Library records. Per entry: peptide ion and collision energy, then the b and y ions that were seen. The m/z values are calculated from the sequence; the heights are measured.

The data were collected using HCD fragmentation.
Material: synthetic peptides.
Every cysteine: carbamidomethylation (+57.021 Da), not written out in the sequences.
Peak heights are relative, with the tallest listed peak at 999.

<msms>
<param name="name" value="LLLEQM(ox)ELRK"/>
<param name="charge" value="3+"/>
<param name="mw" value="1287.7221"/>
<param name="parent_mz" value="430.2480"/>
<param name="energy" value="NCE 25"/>
<data>
<pt mz="147.11" intensity="9" annotation="y1"/>
<pt mz="208.65" intensity="1" annotation="y3²⁺"/>
<pt mz="227.18" intensity="127" annotation="b2"/>
<pt mz="303.21" intensity="13" annotation="y2"/>
<pt mz="340.26" intensity="3" annotation="b3"/>
<pt mz="346.69" intensity="3" annotation="y5²⁺"/>
<pt mz="410.72" intensity="64" annotation="y6²⁺"/>
<pt mz="416.30" intensity="15" annotation="y3"/>
<pt mz="469.30" intensity="1" annotation="b4"/>
<pt mz="475.24" intensity="119" annotation="y7²⁺"/>
<pt mz="531.78" intensity="999" annotation="y8²⁺"/>
<pt mz="545.34" intensity="17" annotation="y4"/>
<pt mz="588.33" intensity="324" annotation="y9²⁺"/>
<pt mz="597.36" intensity="1" annotation="b5"/>
<pt mz="692.38" intensity="18" annotation="y5"/>
<pt mz="820.43" intensity="29" annotation="y6"/>
<pt mz="949.48" intensity="14" annotation="y7"/>
<pt mz="1062.56" intensity="1" annotation="y8"/>
</data>
</msms>

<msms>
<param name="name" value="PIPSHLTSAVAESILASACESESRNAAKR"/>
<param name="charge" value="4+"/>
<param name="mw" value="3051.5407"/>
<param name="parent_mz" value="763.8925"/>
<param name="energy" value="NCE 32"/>
<data>
<pt mz="175.12" intensity="275" annotation="y1"/>
<pt mz="211.14" intensity="506" annotation="b2"/>
<pt mz="266.65" intensity="34" annotation="b5²⁺"/>
<pt mz="383.20" intensity="58" annotation="y10³⁺"/>
<pt mz="401.74" intensity="28" annotation="y7²⁺"/>
<pt mz="452.75" intensity="120" annotation="b9²⁺"/>
<pt mz="502.28" intensity="98" annotation="b10²⁺"/>
<pt mz="509.77" intensity="40" annotation="y9²⁺"/>
<pt mz="537.80" intensity="101" annotation="b11²⁺"/>
<pt mz="588.30" intensity="45" annotation="y16³⁺"/>
<pt mz="602.32" intensity="137" annotation="b12²⁺"/>
<pt mz="645.84" intensity="169" annotation="b13²⁺"/>
<pt mz="654.31" intensity="98" annotation="y11²⁺"/>
<pt mz="689.83" intensity="184" annotation="y12²⁺"/>
<pt mz="702.38" intensity="55" annotation="b14²⁺"/>
<pt mz="733.34" intensity="531" annotation="y13²⁺"/>
<pt mz="768.86" intensity="999" annotation="y14²⁺"/>
<pt mz="794.44" intensity="65" annotation="b16²⁺"/>
<pt mz="825.40" intensity="947" annotation="y15²⁺"/>
<pt mz="873.48" intensity="86" annotation="b18²⁺"/>
<pt mz="881.95" intensity="240" annotation="y16²⁺"/>
<pt mz="886.78" intensity="50" annotation="y25³⁺"/>
<pt mz="904.49" intensity="117" annotation="b9"/>
<pt mz="925.46" intensity="354" annotation="y17²⁺"/>
<pt mz="948.14" intensity="61" annotation="y27³⁺"/>
<pt mz="953.49" intensity="99" annotation="b19²⁺"/>
<pt mz="989.98" intensity="207" annotation="y18²⁺"/>
<pt mz="1003.56" intensity="168" annotation="b10"/>
<pt mz="1018.54" intensity="39" annotation="y9"/>
<pt mz="1025.50" intensity="165" annotation="y19²⁺"/>
<pt mz="1061.53" intensity="46" annotation="b21²⁺"/>
<pt mz="1074.59" intensity="41" annotation="b11"/>
<pt mz="1290.67" intensity="66" annotation="b13"/>
</data>
</msms>

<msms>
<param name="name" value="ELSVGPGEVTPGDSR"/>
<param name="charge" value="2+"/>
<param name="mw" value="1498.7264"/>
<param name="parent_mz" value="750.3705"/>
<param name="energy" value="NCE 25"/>
<data>
<pt mz="243.13" intensity="93" annotation="b2"/>
<pt mz="262.15" intensity="166" annotation="y2"/>
<pt mz="330.17" intensity="139" annotation="b3"/>
<pt mz="377.18" intensity="10" annotation="y3"/>
<pt mz="429.23" intensity="42" annotation="b4"/>
<pt mz="434.20" intensity="13" annotation="y4"/>
<pt mz="486.26" intensity="127" annotation="b5"/>
<pt mz="507.75" intensity="322" annotation="y10²⁺"/>
<pt mz="531.25" intensity="548" annotation="y5"/>
<pt mz="536.26" intensity="419" annotation="y11²⁺"/>
<pt mz="585.79" intensity="235" annotation="y12²⁺"/>
<pt mz="629.31" intensity="250" annotation="y13²⁺"/>
<pt mz="632.30" intensity="344" annotation="y6"/>
<pt mz="640.33" intensity="25" annotation="b7"/>
<pt mz="685.85" intensity="15" annotation="y14²⁺"/>
<pt mz="731.37" intensity="220" annotation="y7"/>
<pt mz="769.37" intensity="35" annotation="b8"/>
<pt mz="860.41" intensity="53" annotation="y8"/>
<pt mz="868.44" intensity="48" annotation="b9"/>
<pt mz="917.43" intensity="62" annotation="y9"/>
<pt mz="969.49" intensity="80" annotation="b10"/>
<pt mz="1014.49" intensity="759" annotation="y10"/>
<pt mz="1071.51" intensity="999" annotation="y11"/>
<pt mz="1170.57" intensity="89" annotation="y12"/>
<pt mz="1238.59" intensity="15" annotation="b13"/>
<pt mz="1257.61" intensity="101" annotation="y13"/>
</data>
</msms>

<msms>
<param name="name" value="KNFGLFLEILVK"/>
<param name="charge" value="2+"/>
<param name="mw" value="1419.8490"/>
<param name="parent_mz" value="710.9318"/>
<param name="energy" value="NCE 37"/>
<data>
<pt mz="147.11" intensity="999" annotation="y1"/>
<pt mz="243.15" intensity="303" annotation="b2"/>
<pt mz="246.18" intensity="790" annotation="y2"/>
<pt mz="359.27" intensity="482" annotation="y3"/>
<pt mz="410.74" intensity="49" annotation="b7²⁺"/>
<pt mz="447.24" intensity="134" annotation="b4"/>
<pt mz="472.35" intensity="443" annotation="y4"/>
<pt mz="560.32" intensity="585" annotation="b5"/>
<pt mz="601.39" intensity="256" annotation="y5"/>
<pt mz="707.39" intensity="548" annotation="b6"/>
<pt mz="714.48" intensity="214" annotation="y6"/>
<pt mz="820.47" intensity="487" annotation="b7"/>
<pt mz="861.54" intensity="296" annotation="y7"/>
<pt mz="949.51" intensity="894" annotation="b8"/>
<pt mz="974.63" intensity="110" annotation="y8"/>
<pt mz="1031.65" intensity="298" annotation="y9"/>
<pt mz="1062.60" intensity="504" annotation="b9"/>
<pt mz="1175.68" intensity="125" annotation="b10"/>
<pt mz="1178.72" intensity="228" annotation="y10"/>
<pt mz="1292.76" intensity="159" annotation="y11"/>
</data>
</msms>

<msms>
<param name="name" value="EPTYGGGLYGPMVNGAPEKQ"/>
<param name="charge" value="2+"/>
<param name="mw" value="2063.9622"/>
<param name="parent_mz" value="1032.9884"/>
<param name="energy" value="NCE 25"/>
<data>
<pt mz="227.10" intensity="107" annotation="b2"/>
<pt mz="275.17" intensity="165" annotation="y2"/>
<pt mz="328.15" intensity="55" annotation="b3"/>
<pt mz="491.21" intensity="40" annotation="b4"/>
<pt mz="501.27" intensity="999" annotation="y4"/>
<pt mz="548.24" intensity="58" annotation="b5"/>
<pt mz="572.30" intensity="100" annotation="y5"/>
<pt mz="629.33" intensity="177" annotation="y6"/>
<pt mz="662.28" intensity="68" annotation="b7"/>
<pt mz="743.37" intensity="380" annotation="y7"/>
<pt mz="775.36" intensity="144" annotation="b8"/>
<pt mz="787.89" intensity="29" annotation="y16²⁺"/>
<pt mz="842.44" intensity="93" annotation="y8"/>
<pt mz="869.42" intensity="72" annotation="y17²⁺"/>
<pt mz="938.43" intensity="134" annotation="b9"/>
<pt mz="968.47" intensity="67" annotation="y19²⁺"/>
<pt mz="973.48" intensity="32" annotation="y9"/>
<pt mz="995.45" intensity="73" annotation="b10"/>
<pt mz="1070.53" intensity="296" annotation="y10"/>
<pt mz="1127.55" intensity="851" annotation="y11"/>
<pt mz="1290.61" intensity="563" annotation="y12"/>
<pt mz="1322.61" intensity="71" annotation="b13"/>
<pt mz="1403.70" intensity="122" annotation="y13"/>
<pt mz="1460.72" intensity="137" annotation="y14"/>
<pt mz="1517.74" intensity="125" annotation="y15"/>
<pt mz="1564.71" intensity="87" annotation="b16"/>
<pt mz="1574.76" intensity="271" annotation="y16"/>
<pt mz="1737.83" intensity="50" annotation="y17"/>
<pt mz="1838.87" intensity="48" annotation="y18"/>
</data>
</msms>

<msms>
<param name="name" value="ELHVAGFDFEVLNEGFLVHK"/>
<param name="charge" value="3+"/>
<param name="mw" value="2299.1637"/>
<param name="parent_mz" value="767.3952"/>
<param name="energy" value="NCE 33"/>
<data>
<pt mz="147.11" intensity="288" annotation="y1"/>
<pt mz="240.13" intensity="94" annotation="b4²⁺"/>
<pt mz="243.13" intensity="84" annotation="b2"/>
<pt mz="284.17" intensity="834" annotation="y2"/>
<pt mz="380.19" intensity="546" annotation="b3"/>
<pt mz="383.24" intensity="226" annotation="y3"/>
<pt mz="435.21" intensity="115" annotation="b8²⁺"/>
<pt mz="472.25" intensity="92" annotation="y8²⁺"/>
<pt mz="479.26" intensity="394" annotation="b4"/>
<pt mz="496.32" intensity="162" annotation="y4"/>
<pt mz="508.75" intensity="172" annotation="b9²⁺"/>
<pt mz="528.80" intensity="175" annotation="y9²⁺"/>
<pt mz="550.30" intensity="261" annotation="b5"/>
<pt mz="573.27" intensity="201" annotation="b10²⁺"/>
<pt mz="607.32" intensity="118" annotation="b6"/>
<pt mz="700.41" intensity="546" annotation="y6"/>
<pt mz="716.39" intensity="81" annotation="y12²⁺"/>
<pt mz="754.39" intensity="273" annotation="b7"/>
<pt mz="829.46" intensity="325" annotation="y7"/>
<pt mz="869.42" intensity="670" annotation="b8"/>
<pt mz="911.46" intensity="140" annotation="y16²⁺"/>
<pt mz="943.50" intensity="916" annotation="y8"/>
<pt mz="1016.48" intensity="410" annotation="b9"/>
<pt mz="1056.58" intensity="634" annotation="y9"/>
<pt mz="1145.53" intensity="999" annotation="b10"/>
<pt mz="1155.65" intensity="230" annotation="y10"/>
<pt mz="1244.59" intensity="370" annotation="b11"/>
</data>
</msms>

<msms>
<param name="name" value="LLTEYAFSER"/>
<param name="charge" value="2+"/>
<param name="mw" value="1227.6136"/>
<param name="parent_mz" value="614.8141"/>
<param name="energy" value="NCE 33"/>
<data>
<pt mz="175.12" intensity="127" annotation="y1"/>
<pt mz="227.18" intensity="347" annotation="b2"/>
<pt mz="304.16" intensity="23" annotation="y2"/>
<pt mz="328.22" intensity="71" annotation="b3"/>
<pt mz="386.68" intensity="14" annotation="y6²⁺"/>
<pt mz="391.19" intensity="111" annotation="y3"/>
<pt mz="451.21" intensity="2" annotation="y7²⁺"/>
<pt mz="457.27" intensity="10" annotation="b4"/>
<pt mz="501.73" intensity="5" annotation="y8²⁺"/>
<pt mz="538.26" intensity="252" annotation="y4"/>
<pt mz="609.30" intensity="409" annotation="y5"/>
<pt mz="620.33" intensity="2" annotation="b5"/>
<pt mz="772.36" intensity="652" annotation="y6"/>
<pt mz="901.41" intensity="307" annotation="y7"/>
<pt mz="1002.45" intensity="999" annotation="y8"/>
<pt mz="1115.54" intensity="100" annotation="y9"/>
</data>
</msms>

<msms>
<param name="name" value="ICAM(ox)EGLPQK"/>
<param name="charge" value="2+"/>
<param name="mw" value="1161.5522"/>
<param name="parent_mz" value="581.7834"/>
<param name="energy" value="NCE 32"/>
<data>
<pt mz="147.11" intensity="80" annotation="y1"/>
<pt mz="274.12" intensity="263" annotation="b2"/>
<pt mz="275.17" intensity="59" annotation="y2"/>
<pt mz="345.16" intensity="79" annotation="b3"/>
<pt mz="372.22" intensity="999" annotation="y3"/>
<pt mz="409.71" intensity="19" annotation="y7²⁺"/>
<pt mz="445.23" intensity="11" annotation="y8²⁺"/>
<pt mz="485.31" intensity="47" annotation="y4"/>
<pt mz="492.19" intensity="22" annotation="b4"/>
<pt mz="525.24" intensity="154" annotation="y9²⁺"/>
<pt mz="542.33" intensity="141" annotation="y5"/>
<pt mz="621.24" intensity="6" annotation="b5"/>
<pt mz="671.37" intensity="131" annotation="y6"/>
<pt mz="678.26" intensity="97" annotation="b6"/>
<pt mz="791.34" intensity="22" annotation="b7"/>
<pt mz="818.41" intensity="143" annotation="y7"/>
<pt mz="888.40" intensity="2" annotation="b8"/>
<pt mz="889.44" intensity="382" annotation="y8"/>
<pt mz="1016.45" intensity="3" annotation="b9"/>
<pt mz="1049.48" intensity="150" annotation="y9"/>
</data>
</msms>

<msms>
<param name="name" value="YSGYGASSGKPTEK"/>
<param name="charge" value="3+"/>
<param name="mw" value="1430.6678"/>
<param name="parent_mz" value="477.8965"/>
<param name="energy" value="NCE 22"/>
<data>
<pt mz="147.11" intensity="13" annotation="y1"/>
<pt mz="251.10" intensity="245" annotation="b2"/>
<pt mz="308.12" intensity="16" annotation="b3"/>
<pt mz="373.71" intensity="5" annotation="y7²⁺"/>
<pt mz="417.22" intensity="19" annotation="y8²⁺"/>
<pt mz="452.74" intensity="18" annotation="y9²⁺"/>
<pt mz="471.19" intensity="10" annotation="b4"/>
<pt mz="474.26" intensity="29" annotation="y4"/>
<pt mz="481.25" intensity="177" annotation="y10²⁺"/>
<pt mz="562.78" intensity="83" annotation="y11²⁺"/>
<pt mz="591.29" intensity="999" annotation="y12²⁺"/>
<pt mz="634.81" intensity="770" annotation="y13²⁺"/>
<pt mz="659.37" intensity="11" annotation="y6"/>
<pt mz="746.40" intensity="17" annotation="y7"/>
<pt mz="833.44" intensity="22" annotation="y8"/>
<pt mz="904.47" intensity="4" annotation="y9"/>
<pt mz="961.49" intensity="10" annotation="y10"/>
</data>
</msms>

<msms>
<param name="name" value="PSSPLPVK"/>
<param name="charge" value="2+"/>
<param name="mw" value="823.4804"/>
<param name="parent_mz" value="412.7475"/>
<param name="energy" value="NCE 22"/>
<data>
<pt mz="147.11" intensity="527" annotation="y1"/>
<pt mz="185.09" intensity="544" annotation="b2"/>
<pt mz="272.12" intensity="213" annotation="b3"/>
<pt mz="320.71" intensity="109" annotation="y6²⁺"/>
<pt mz="343.23" intensity="288" annotation="y3"/>
<pt mz="482.26" intensity="203" annotation="b5"/>
<pt mz="553.37" intensity="351" annotation="y5"/>
<pt mz="640.40" intensity="765" annotation="y6"/>
<pt mz="727.43" intensity="999" annotation="y7"/>
</data>
</msms>

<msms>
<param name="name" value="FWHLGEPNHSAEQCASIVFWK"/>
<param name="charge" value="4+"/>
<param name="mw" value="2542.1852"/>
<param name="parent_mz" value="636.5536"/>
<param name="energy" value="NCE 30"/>
<data>
<pt mz="147.11" intensity="446" annotation="y1"/>
<pt mz="333.19" intensity="594" annotation="y2"/>
<pt mz="334.15" intensity="125" annotation="b2"/>
<pt mz="385.68" intensity="75" annotation="b6²⁺"/>
<pt mz="469.21" intensity="103" annotation="b12³⁺"/>
<pt mz="471.21" intensity="408" annotation="b3"/>
<pt mz="480.26" intensity="613" annotation="y3"/>
<pt mz="579.33" intensity="864" annotation="y4"/>
<pt mz="584.30" intensity="271" annotation="b4"/>
<pt mz="603.28" intensity="95" annotation="b10²⁺"/>
<pt mz="638.80" intensity="120" annotation="b11²⁺"/>
<pt mz="692.41" intensity="320" annotation="y5"/>
<pt mz="703.32" intensity="904" annotation="b12²⁺"/>
<pt mz="767.35" intensity="809" annotation="b13²⁺"/>
<pt mz="770.36" intensity="276" annotation="b6"/>
<pt mz="779.45" intensity="999" annotation="y6"/>
<pt mz="847.36" intensity="129" annotation="b14²⁺"/>
<pt mz="850.48" intensity="382" annotation="y7"/>
</data>
</msms>